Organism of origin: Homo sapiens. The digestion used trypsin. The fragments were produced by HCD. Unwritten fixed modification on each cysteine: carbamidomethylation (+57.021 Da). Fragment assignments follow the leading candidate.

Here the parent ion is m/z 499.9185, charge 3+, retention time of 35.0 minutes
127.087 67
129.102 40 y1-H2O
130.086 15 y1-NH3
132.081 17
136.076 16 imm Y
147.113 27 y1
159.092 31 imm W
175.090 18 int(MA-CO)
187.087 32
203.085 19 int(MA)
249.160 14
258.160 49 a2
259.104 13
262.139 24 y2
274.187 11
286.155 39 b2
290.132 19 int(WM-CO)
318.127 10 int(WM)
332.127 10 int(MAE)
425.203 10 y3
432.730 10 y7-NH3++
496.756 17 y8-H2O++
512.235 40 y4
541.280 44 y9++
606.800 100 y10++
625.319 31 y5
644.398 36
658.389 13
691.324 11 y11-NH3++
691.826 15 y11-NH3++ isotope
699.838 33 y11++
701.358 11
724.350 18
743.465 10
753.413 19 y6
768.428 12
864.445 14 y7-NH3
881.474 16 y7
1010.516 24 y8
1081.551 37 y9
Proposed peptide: VWMAEQKISYDK
Probability correct: 99%
Modifications: none
Error: +0.2 ppm
Cleavages seen: 11 of 11
Source protein: Corepressor interacting with RBPJ 1 (CIR1, Q86X95)
Residues: 25-36
Taxon: Homo sapiens